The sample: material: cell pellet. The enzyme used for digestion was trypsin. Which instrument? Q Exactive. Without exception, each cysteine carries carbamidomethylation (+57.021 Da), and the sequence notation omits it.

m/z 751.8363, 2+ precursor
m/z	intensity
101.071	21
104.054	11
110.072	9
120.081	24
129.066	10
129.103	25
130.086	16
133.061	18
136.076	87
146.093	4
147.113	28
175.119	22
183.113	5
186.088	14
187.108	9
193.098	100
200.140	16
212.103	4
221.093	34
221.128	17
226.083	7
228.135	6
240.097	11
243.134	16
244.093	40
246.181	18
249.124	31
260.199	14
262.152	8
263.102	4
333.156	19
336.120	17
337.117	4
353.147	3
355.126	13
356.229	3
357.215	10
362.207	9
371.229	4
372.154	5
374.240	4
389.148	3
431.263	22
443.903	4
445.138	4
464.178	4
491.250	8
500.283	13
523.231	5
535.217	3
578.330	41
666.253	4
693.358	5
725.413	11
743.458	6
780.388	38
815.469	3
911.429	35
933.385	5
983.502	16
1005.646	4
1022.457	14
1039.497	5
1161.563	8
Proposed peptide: GYDQQMSDFGQVK 99%
Modifications: none
Chemical formula: C64H95N17O23S
Monoisotopic mass: 1501.6507 Da
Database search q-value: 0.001
Protein match: Benzoyl-CoA reductase, subunit C (HMPREF9195_01437, A0AA87NRR8)
Residues: 355-367
Neutral mass: 1501.658 Da
Marked peaks: {"101.071": "Q immonium", "104.054": "M immonium", "120.081": "F immonium", "129.103": "y1-H2O", "130.086": "y1-NH3", "136.076": "Y immonium", "147.113": "y1", "186.088": "internal GQ", "193.098": "a2", "200.140": "internal QV-CO", "221.093": "b2", "228.135": "internal QV", "244.093": "internal DQ", "246.181": "y2", "263.102": "internal DF", "333.156": "internal FGQ", "336.120": "b3", "356.229": "y3-H2O", "357.215": "y3-NH3", "372.154": "internal DQQ", "374.240": "y3", "431.263": "y4", "464.178": "b4", "535.217": "internal YDQQ", "578.330": "y5", "693.358": "y6", "780.388": "y7", "911.429": "y8", "1022.457": "y9-NH3", "1039.497": "y9"}